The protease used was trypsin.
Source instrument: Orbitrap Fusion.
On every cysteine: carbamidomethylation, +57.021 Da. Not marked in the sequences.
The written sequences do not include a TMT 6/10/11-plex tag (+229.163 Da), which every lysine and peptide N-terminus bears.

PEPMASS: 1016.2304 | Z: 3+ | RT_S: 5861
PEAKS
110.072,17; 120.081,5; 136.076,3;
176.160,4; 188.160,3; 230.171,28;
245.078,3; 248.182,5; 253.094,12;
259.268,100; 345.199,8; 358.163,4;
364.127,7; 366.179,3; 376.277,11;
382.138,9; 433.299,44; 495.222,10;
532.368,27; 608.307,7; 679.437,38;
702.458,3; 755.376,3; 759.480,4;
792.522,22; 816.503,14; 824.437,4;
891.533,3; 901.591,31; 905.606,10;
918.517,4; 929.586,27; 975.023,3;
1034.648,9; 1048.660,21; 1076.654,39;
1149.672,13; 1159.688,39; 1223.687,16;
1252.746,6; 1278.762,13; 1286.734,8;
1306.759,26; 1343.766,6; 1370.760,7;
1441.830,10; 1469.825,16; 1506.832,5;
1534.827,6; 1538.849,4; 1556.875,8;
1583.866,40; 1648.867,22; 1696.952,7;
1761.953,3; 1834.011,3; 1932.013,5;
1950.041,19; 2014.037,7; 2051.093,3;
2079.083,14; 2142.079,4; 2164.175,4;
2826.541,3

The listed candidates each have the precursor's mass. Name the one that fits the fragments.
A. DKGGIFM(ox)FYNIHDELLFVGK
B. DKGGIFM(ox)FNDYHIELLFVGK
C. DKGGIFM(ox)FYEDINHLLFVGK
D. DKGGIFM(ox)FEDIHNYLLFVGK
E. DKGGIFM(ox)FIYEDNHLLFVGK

A, that is, DKGGIFM(ox)FYNIHDELLFVGK.

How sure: high, 99%
Explained peaks:
imm(H): 110.072
imm(F): 120.081
imm(Y): 136.076
tag ion: 230.171
b1: 345.199
int(DEL): 358.163
int(HDE-H2O): 364.127
int(IHD): 366.179
y1: 376.277
int(HDE): 382.138
y2: 433.299
int(IHDE): 495.222
y3: 532.368
y4: 679.437
b2: 702.458
b3: 759.480
y5: 792.522
b4: 816.503
b10²⁺: 824.437
a5: 901.591
y6: 905.606
b5: 929.586
y7: 1034.648
a6: 1048.660
b6: 1076.654
y8: 1149.672
b7-CH4SO: 1159.688
b7: 1223.687
y9: 1286.734
b8-CH4SO: 1306.759
b8: 1370.760
b9-CH4SO: 1469.825
b10-CH4SO: 1583.866
b11-CH4SO: 1696.952
b12-CH4SO: 1834.011
b14: 2142.079